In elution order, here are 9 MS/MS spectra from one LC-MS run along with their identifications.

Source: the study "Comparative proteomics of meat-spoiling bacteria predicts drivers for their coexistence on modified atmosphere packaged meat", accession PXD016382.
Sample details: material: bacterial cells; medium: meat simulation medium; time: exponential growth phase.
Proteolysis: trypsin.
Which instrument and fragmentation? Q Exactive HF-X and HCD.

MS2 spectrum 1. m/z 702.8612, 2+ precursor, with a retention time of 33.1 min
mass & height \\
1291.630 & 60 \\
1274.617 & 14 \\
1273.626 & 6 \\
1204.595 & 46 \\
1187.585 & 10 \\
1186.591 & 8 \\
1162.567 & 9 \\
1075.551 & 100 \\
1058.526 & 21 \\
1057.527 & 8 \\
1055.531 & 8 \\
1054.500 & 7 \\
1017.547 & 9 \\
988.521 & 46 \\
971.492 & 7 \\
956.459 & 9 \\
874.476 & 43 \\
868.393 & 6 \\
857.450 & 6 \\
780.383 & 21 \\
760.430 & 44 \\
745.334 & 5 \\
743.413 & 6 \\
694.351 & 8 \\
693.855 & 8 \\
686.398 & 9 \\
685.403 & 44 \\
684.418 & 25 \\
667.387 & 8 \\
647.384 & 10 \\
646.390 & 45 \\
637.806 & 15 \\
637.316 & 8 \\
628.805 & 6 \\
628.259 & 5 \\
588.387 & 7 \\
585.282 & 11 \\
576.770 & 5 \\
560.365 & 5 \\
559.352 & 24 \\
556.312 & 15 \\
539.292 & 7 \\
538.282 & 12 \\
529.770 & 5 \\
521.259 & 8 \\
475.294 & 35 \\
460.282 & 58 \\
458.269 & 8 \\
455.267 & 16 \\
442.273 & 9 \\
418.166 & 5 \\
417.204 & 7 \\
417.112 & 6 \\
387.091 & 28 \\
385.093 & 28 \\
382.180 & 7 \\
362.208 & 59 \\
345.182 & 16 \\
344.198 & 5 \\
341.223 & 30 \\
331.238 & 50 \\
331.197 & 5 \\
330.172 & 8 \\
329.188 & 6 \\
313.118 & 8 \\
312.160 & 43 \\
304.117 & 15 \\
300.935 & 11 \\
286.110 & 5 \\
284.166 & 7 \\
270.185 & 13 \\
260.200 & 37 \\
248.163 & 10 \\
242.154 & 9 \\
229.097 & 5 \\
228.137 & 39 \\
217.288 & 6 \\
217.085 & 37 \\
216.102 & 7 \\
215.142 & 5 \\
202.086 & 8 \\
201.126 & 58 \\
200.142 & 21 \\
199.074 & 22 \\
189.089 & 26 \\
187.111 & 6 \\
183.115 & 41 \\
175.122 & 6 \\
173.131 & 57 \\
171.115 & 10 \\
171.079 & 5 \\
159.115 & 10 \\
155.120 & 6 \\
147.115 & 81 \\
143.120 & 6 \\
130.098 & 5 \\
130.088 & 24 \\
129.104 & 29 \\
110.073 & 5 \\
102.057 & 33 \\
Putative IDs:
1. ISESNNNSVEALK (0.99)
Calculated monoisotopic mass: 1403.6892 Da
Precursor error: +13.2 ppm
Protein: Carbamoyl phosphate synthase large chain (carB, A0A9Q3XTS1)
Location: 987-999
Protein's organism: Leuconostoc gasicomitatum
Peak annotations:
- immonium E, 102.057
- y1-H2O, 129.104
- y1-NH3, 130.088
- y1, 147.115
- int SV-CO, 159.115
- a2, 173.131
- b2-H2O, 183.115
- int SV, 187.111
- int SE-CO, 189.089
- int SE-H2O, 199.074
- b2, 201.126
- int SN, 202.086
- int SE, 217.085
- int NN, 229.097
- y2, 260.200
- int SES-H2O, 286.110
- int SES, 304.117
- b3-H2O, 312.160
- b3, 330.172
- y3, 331.238
- b4, 417.204
- int SESN, 418.166
- y4-H2O, 442.273
- y4, 460.282
- y10-NH3²⁺, 529.770
- y10²⁺, 538.282
- y5, 559.352
- b6-NH3, 628.259
- y12-H2O²⁺, 637.316
- y12-NH3²⁺, 637.806
- y6, 646.390
- parent-H2O²⁺, 693.855
- parent-NH3²⁺, 694.351
- y7, 760.430
- y8-NH3, 857.450
- y8, 874.476
- y9-NH3, 971.492
- y9, 988.521
- y10-NH3, 1058.526
- y10, 1075.551
- y11-H2O, 1186.591
- y11-H2O M+1, 1187.585
- y11, 1204.595
- y12-H2O, 1273.626
- y12, 1291.630

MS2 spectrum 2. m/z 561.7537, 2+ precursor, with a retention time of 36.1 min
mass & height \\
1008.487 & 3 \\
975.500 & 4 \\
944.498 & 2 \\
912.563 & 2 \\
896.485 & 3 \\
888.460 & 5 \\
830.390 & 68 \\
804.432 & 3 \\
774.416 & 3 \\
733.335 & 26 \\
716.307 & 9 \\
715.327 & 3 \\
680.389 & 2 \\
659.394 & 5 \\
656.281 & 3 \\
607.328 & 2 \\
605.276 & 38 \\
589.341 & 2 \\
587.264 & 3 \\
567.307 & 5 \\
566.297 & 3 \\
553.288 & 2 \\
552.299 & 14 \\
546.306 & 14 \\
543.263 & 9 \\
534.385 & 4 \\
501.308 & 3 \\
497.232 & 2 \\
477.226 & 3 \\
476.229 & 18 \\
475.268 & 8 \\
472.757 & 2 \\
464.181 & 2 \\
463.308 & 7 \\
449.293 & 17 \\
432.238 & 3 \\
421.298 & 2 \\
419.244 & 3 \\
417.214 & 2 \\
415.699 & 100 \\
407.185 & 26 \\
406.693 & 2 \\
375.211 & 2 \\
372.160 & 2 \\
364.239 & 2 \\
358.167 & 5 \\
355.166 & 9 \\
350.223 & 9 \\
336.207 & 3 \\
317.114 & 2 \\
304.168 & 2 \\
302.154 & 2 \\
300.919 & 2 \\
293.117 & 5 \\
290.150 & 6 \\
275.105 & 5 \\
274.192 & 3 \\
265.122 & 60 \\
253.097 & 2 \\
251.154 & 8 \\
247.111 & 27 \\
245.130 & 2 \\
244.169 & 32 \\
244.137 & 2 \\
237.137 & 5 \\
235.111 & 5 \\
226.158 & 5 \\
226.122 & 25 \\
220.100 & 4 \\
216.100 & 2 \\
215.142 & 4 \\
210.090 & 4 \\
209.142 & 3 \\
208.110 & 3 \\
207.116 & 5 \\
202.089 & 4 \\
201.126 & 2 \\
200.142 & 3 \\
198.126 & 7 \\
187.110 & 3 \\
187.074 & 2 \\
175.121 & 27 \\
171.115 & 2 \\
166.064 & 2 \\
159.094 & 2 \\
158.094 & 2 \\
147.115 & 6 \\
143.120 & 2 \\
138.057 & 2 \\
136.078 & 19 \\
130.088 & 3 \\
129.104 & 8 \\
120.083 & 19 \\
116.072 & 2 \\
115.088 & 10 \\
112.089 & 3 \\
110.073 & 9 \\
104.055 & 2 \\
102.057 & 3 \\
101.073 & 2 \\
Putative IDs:
1. EYPQEWDR (0.99)
Calculated monoisotopic mass: 1121.4778 Da
Precursor error: +13.4 ppm
Peak annotations:
- immonium Q, 101.073
- a1, 102.057
- immonium R-NH3, 112.089
- immonium Y, 136.078
- y1-NH3, 158.094
- immonium W, 159.094
- y1, 175.121
- int PQ-CO, 198.126
- int PQ, 226.122
- a2, 265.122
- b2-H2O, 275.105
- y2, 290.150
- b2, 293.117
- int PQE, 355.166
- y5-H2O²⁺, 358.167
- b3-H2O, 372.160
- y6-H2O²⁺, 406.693
- y6-NH3²⁺, 407.185
- y6²⁺, 415.699
- y3, 476.229
- y7²⁺, 497.232
- y4-H2O, 587.264
- y4, 605.276
- int PQEWD, 656.281
- y5-H2O, 715.327
- y5-NH3, 716.307
- y5, 733.335
- y6, 830.390
Probable second peptide in the scan: FSNDLAGGVSR/2 at m/z 561.79, with b2 235.111, b4 464.181, y5 475.268, y6 546.306, y7 659.394, y8 774.416, y9 888.460, y10 975.500

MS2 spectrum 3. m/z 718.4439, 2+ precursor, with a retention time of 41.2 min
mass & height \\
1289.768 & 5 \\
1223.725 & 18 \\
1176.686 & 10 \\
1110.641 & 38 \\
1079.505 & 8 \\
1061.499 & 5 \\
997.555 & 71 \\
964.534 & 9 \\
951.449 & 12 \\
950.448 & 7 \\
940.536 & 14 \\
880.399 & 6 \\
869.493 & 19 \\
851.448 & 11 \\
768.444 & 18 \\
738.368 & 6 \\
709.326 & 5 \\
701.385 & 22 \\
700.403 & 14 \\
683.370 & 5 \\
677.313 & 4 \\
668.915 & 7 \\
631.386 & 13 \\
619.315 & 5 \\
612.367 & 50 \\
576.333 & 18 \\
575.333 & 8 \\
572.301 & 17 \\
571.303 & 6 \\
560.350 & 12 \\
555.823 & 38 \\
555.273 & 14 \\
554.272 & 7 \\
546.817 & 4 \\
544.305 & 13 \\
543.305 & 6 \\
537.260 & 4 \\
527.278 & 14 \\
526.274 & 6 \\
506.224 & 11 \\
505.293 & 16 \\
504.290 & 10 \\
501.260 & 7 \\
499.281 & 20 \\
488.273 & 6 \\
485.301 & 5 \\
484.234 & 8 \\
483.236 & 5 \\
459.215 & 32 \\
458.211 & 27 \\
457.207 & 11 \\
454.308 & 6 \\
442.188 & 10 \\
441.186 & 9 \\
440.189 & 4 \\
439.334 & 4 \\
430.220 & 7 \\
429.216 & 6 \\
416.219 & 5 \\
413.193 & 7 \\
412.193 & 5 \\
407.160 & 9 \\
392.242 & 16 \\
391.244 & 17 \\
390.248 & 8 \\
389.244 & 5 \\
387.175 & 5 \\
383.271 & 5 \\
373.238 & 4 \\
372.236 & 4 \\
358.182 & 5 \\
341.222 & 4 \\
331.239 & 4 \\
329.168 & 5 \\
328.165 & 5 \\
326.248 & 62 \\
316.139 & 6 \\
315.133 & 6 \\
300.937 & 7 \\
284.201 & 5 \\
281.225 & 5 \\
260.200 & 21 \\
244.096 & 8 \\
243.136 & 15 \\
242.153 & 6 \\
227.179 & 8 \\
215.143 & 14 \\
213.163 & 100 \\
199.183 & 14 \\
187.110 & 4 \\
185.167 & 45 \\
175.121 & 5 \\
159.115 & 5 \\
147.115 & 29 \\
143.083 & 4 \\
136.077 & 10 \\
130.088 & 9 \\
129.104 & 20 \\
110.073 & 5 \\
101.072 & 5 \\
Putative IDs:
1. VIIIGATHAGTAAIK (0.99)
Calculated monoisotopic mass: 1434.8558 Da
Precursor error: +12.1 ppm
Peak annotations:
- immonium H, 110.073
- y1-H2O, 129.104
- y1-NH3, 130.088
- int AA, 143.083
- y1, 147.115
- a2, 185.167
- int II-CO, 199.183
- b2, 213.163
- int II, 227.179
- int IGA, 242.153
- y2, 260.200
- int IIG, 284.201
- b3, 326.248
- y3, 331.239
- b4, 439.334
- y11²⁺, 499.281
- y12-H2O²⁺, 546.817
- y12²⁺, 555.823
- y6, 560.350
- y13²⁺, 612.367
- y7, 631.386
- y14²⁺, 668.915
- y8, 768.444
- y9, 869.493
- y10, 940.536
- y11, 997.555
- y12, 1110.641
- b13, 1176.686
- y13, 1223.725
- b14, 1289.768

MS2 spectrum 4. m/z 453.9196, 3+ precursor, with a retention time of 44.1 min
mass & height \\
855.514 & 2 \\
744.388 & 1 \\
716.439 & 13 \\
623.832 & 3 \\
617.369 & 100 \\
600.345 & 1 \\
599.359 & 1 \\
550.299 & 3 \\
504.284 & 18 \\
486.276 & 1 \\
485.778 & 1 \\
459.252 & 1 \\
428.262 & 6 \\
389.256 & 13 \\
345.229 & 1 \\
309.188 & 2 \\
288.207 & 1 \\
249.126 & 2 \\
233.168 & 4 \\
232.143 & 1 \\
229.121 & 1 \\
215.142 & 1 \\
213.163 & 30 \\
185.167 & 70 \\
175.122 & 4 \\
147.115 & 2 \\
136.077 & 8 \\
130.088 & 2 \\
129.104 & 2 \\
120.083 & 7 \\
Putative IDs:
1. LFEDPDRLNLK (0.90)
Calculated monoisotopic mass: 1358.7194 Da
Precursor error: +12.9 ppm
Peak annotations:
- immonium F, 120.083
- y1-H2O, 129.104
- y1-NH3, 130.088
- y1, 147.115
- a2, 233.168
- y7²⁺, 428.262
- y8²⁺, 485.778
- y8²⁺ M+1, 486.276
- y9²⁺, 550.299
- y10²⁺, 623.832
- y7, 855.514

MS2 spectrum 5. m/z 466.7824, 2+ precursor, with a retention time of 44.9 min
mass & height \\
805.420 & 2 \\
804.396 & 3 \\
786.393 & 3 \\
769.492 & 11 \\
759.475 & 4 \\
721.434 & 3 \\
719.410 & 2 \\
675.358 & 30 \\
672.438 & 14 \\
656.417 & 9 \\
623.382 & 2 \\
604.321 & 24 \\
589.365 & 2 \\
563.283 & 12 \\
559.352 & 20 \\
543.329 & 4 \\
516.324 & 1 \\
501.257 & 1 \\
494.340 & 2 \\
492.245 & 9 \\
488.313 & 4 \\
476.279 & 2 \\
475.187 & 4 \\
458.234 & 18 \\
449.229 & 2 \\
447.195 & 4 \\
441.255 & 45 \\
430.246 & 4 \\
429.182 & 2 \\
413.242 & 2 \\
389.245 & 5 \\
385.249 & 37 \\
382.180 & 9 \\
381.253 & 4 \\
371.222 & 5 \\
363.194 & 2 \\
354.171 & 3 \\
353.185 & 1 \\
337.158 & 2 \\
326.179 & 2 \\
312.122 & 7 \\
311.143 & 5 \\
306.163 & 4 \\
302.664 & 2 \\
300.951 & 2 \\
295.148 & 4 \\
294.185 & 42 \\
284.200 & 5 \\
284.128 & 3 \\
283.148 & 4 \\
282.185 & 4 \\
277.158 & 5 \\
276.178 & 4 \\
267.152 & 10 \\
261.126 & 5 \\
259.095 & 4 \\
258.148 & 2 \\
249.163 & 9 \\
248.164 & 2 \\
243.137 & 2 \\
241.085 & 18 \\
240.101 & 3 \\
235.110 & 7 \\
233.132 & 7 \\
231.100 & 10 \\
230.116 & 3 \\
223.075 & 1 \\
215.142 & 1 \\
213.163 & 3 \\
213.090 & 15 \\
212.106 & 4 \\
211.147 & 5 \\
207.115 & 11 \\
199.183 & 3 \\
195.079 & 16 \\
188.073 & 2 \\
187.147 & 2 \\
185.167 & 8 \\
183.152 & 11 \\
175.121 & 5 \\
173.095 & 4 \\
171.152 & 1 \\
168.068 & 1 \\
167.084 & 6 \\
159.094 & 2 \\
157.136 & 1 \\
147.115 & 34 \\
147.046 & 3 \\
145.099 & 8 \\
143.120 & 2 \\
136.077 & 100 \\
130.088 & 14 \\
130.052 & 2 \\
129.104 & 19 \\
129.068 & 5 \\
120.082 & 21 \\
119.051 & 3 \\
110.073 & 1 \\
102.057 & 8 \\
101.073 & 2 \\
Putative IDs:
1. YPIAVLEK (0.99)
Calculated monoisotopic mass: 931.5379 Da
Precursor error: +13.3 ppm
Protein: Bifunctional lysylphosphatidylglycerol flippase/synthetase MprF (mprF, A0A9Q3SZ92)
Location: 695-702
Protein's organism: Leuconostoc gasicomitatum
Peak annotations:
- immonium E, 102.057
- y1-H2O, 129.104
- y1-NH3, 130.088
- immonium Y, 136.077
- y1, 147.115
- a2, 233.132
- y2-H2O, 258.148
- b2, 261.126
- int PIA, 282.185
- int IAV, 284.200
- int PIAV, 381.253
- y7²⁺, 385.249
- y3, 389.245
- int AVLE, 413.242
- y4, 488.313
- int PIAVL, 494.340
- y5, 559.352
- int PIAVLE, 623.382
- y6, 672.438
- y7, 769.492

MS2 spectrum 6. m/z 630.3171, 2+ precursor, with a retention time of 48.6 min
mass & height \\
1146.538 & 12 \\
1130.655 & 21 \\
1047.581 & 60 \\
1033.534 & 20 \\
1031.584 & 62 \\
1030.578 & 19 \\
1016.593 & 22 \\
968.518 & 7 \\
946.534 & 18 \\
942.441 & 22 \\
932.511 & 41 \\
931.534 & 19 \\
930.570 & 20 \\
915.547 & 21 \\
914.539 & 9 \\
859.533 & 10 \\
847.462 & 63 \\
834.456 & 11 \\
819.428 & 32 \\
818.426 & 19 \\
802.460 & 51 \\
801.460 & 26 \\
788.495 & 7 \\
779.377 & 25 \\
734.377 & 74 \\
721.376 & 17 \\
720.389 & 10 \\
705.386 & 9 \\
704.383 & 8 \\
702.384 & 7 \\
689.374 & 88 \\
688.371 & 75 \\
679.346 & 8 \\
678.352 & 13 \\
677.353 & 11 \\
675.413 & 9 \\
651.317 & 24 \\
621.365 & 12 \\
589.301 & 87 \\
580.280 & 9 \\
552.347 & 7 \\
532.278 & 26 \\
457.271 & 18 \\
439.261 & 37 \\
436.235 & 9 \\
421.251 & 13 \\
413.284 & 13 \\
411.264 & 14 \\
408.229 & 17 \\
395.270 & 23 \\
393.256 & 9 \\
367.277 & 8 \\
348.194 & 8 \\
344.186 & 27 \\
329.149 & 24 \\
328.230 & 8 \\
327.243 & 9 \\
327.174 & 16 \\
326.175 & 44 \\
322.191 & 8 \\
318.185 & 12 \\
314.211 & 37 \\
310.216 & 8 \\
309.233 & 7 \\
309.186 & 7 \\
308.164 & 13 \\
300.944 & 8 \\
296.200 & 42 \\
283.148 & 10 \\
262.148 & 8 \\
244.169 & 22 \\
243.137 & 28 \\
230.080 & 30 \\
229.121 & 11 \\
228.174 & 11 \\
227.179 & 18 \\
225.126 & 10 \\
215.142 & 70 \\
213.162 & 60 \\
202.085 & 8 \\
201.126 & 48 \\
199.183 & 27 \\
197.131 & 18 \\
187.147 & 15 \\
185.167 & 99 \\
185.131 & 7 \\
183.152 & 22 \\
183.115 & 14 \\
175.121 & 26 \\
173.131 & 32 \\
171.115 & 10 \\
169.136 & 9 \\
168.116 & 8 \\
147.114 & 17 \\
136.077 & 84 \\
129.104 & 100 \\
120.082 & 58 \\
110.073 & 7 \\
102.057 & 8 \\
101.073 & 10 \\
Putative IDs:
1. LGFYQAEEFR (0.90)
Calculated monoisotopic mass: 1258.5982 Da
Precursor error: +17.0 ppm
Peak annotations:
- immonium Q, 101.073
- immonium E, 102.057
- immonium F, 120.082
- immonium Y, 136.077
- b2, 171.115
- y1, 175.121
- b3, 318.185
- y2, 322.191
- y4, 580.280
- y5, 651.317
- y6, 779.377
- y7, 942.441
- y9, 1146.538
Probable second peptide in the scan: NDVAALSVAIASK/2 at m/z 629.86, with y1 147.114, b2 230.080, b3 329.149, y7 675.413, y8 788.495, y9 859.533, y10 930.570

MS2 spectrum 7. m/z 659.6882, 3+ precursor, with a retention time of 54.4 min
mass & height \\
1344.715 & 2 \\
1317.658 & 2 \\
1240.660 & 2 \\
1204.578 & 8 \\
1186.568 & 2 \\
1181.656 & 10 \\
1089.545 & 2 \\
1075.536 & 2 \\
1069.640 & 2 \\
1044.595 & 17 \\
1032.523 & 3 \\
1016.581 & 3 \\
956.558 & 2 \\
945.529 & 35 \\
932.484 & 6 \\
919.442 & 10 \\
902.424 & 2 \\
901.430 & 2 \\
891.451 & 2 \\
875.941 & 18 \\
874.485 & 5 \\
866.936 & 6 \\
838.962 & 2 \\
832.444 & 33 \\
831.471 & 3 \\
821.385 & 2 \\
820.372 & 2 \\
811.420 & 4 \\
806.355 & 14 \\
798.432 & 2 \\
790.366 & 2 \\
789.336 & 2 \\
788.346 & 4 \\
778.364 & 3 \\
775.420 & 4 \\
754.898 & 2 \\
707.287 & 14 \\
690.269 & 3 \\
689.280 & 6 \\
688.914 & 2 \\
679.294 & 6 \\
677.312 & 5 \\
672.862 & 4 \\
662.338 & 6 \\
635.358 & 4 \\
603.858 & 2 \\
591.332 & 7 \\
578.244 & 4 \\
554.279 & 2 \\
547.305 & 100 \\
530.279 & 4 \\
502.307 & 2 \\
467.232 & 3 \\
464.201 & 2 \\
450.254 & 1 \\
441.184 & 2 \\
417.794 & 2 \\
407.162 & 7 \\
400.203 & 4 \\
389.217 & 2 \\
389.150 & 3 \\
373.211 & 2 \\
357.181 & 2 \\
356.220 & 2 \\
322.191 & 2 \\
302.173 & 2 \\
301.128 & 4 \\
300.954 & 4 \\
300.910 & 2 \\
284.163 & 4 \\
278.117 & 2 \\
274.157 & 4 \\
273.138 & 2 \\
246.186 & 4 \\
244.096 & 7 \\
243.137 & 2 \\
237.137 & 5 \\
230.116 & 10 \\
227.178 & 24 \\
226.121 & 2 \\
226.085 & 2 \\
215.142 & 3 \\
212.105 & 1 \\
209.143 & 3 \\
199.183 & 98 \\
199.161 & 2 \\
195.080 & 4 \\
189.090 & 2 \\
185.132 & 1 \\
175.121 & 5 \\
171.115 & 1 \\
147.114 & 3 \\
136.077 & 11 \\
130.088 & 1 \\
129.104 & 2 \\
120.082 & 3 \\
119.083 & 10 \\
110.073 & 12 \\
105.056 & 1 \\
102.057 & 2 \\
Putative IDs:
1. LIENYYHVIGLDPQFR (0.99)
Calculated monoisotopic mass: 1976.0156 Da
Precursor error: +13.7 ppm
Peak annotations:
- immonium E, 102.057
- immonium H, 110.073
- immonium F, 120.082
- immonium Y, 136.077
- int IG, 171.115
- y1, 175.121
- a2, 199.183
- int HV-CO, 209.143
- int IE-CO, 215.142
- int EN-H2O, 226.085
- int PQ, 226.121
- b2, 227.178
- int HV, 237.137
- int IE, 243.137
- int EN, 244.096
- y4²⁺, 274.157
- int NY, 278.117
- y2, 322.191
- b3, 356.220
- int IEN, 357.181
- int ENY-H2O, 389.150
- int YHV, 400.203
- int ENY, 407.162
- int NYY, 441.184
- y3, 450.254
- int YYH, 464.201
- b7²⁺, 467.232
- y4-NH3, 530.279
- y4, 547.305
- int NYYH, 578.244
- y10²⁺, 591.332
- y5, 662.338
- y11²⁺, 672.862
- y6, 775.420
- y13²⁺, 811.420
- y7, 832.444
- y14-H2O²⁺, 866.936
- y14²⁺, 875.941
- y15²⁺, 932.484
- y8, 945.529
- b8, 1032.523
- y9, 1044.595
- y10, 1181.656
- y11, 1344.715
Probable second peptide in the scan: TSLAIDTILNQK/2 at m/z 658.88, with y1 147.114, b2 189.090, b3 302.173, b4 373.211, y3 389.217, y4 502.307, y7 831.471

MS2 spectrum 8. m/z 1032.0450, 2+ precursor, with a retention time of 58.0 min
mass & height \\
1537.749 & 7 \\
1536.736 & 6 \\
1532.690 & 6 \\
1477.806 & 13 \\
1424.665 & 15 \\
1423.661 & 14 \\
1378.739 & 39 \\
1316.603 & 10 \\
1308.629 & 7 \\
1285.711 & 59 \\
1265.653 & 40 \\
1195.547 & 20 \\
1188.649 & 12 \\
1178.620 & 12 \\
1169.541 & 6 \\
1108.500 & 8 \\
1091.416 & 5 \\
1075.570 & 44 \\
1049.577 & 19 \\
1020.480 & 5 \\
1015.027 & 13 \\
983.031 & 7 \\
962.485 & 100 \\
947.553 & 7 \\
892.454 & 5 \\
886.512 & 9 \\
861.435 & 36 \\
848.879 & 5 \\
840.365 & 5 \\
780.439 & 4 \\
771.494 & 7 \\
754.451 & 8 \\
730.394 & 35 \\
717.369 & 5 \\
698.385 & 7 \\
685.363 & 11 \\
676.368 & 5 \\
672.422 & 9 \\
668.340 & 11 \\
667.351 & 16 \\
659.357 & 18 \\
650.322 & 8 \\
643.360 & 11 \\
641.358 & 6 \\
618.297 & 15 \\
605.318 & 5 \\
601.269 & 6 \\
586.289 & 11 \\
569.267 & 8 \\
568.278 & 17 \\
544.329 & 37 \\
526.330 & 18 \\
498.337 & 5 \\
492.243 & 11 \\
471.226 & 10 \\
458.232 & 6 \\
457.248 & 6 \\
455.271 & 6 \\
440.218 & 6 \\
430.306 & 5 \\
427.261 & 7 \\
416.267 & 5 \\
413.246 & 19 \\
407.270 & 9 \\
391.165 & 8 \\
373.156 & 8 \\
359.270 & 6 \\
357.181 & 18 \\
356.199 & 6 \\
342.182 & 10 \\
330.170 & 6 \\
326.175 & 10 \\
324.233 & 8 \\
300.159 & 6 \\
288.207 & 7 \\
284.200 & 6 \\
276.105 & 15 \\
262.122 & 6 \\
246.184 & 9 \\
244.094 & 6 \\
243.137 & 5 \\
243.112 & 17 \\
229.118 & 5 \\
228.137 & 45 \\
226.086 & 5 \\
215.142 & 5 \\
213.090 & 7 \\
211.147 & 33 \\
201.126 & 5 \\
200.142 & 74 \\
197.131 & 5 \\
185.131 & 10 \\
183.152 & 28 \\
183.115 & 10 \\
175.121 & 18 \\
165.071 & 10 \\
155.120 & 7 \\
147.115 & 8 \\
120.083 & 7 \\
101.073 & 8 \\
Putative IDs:
1. ETINQVLSEYDVQNAIVK (0.90)
Calculated monoisotopic mass: 2062.0582 Da
Precursor error: +8.3 ppm
Protein: Citrate lyase acyl carrier protein (citD, A0AB35FZ07)
Location: 46-63
Protein's organism: Leuconostoc gelidum
Peak annotations:
- immonium Q, 101.073
- y1, 147.115
- b2-H2O, 213.090
- y2, 246.184
- int AIV, 284.200
- b3-H2O, 326.175
- int LSE, 330.170
- int NQV, 342.182
- int INQ, 356.199
- y3, 359.270
- y4, 430.306
- b4-H2O, 440.218
- int INQV, 455.271
- int TINQ, 457.248
- b4, 458.232
- b5-H2O, 568.278
- b5-NH3, 569.267
- b5, 586.289
- b6-H2O, 667.351
- b6-NH3, 668.340
- b6, 685.363
- y7-NH3, 754.451
- b7-H2O, 780.439
- y8, 886.512
- y9, 1049.577
- y10, 1178.620
- y11, 1265.653
- y12, 1378.739
- y13, 1477.806

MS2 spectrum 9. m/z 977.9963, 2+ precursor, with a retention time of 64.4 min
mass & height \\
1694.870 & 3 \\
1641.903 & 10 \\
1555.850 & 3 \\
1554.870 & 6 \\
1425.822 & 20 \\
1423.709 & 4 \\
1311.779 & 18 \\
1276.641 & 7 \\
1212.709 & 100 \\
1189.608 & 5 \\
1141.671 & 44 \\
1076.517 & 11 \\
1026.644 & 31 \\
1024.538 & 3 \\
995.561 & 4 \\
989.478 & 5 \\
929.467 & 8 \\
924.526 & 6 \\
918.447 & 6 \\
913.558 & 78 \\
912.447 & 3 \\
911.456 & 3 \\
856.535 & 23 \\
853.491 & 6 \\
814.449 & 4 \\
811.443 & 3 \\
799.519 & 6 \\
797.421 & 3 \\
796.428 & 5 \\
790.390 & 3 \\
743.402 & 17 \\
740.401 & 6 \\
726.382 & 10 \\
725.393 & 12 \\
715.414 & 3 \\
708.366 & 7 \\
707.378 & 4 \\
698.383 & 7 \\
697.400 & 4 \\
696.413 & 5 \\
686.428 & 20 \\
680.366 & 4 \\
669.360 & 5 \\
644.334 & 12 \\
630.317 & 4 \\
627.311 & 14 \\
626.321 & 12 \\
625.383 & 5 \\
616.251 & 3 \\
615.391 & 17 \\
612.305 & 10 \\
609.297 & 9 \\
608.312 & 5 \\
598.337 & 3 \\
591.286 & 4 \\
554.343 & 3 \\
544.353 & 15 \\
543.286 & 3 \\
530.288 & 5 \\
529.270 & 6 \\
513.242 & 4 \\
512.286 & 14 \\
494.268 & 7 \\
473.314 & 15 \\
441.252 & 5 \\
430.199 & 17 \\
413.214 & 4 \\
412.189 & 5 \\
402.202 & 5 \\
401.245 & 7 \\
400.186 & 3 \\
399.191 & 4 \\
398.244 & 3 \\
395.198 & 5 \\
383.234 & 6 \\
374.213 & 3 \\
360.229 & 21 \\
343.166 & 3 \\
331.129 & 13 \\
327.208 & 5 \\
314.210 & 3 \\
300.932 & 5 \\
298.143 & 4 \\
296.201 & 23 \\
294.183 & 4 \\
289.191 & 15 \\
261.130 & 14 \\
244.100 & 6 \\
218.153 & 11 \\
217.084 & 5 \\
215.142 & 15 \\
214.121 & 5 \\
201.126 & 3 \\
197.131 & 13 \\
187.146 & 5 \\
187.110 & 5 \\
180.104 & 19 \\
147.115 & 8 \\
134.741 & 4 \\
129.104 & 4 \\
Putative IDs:
1. IM[Oxidation]LGTFSLSAGAYDAFFK (0.90)
Calculated monoisotopic mass: 1953.9546 Da
Precursor error: +12.0 ppm
Peak annotations:
- y1-H2O, 129.104
- y1, 147.115
- b2-CH4SO, 197.131
- b2, 261.130
- y2, 294.183
- b3, 374.213
- y3, 441.252
- y4, 512.286
- y5-H2O, 609.297
- y5, 627.311
- y12-NH3²⁺, 630.317
- y6, 790.390
- y17-H2O²⁺, 912.447
- y8, 918.447
- y9, 989.478
- y10, 1076.517
- y11, 1189.608
- y12, 1276.641
- y13, 1423.709
- y16, 1694.870
Probable second peptide in the scan: LTVSENVADLGGLAAALAAAK/2 at m/z 978.05, with b2 215.142, y2 218.153, y3 289.191, b3 314.210, y4 360.229, b4 401.245, y5 473.314, b5 530.288, y6 544.353, y7 615.391, b6 644.334, y8 686.428, b7 743.402, y9 799.519, y10 856.535, y11 913.558, b9 929.467, y12 1026.644, y13 1141.671, y14 1212.709, y15 1311.779, y16 1425.822, y17 1554.870, y18 1641.903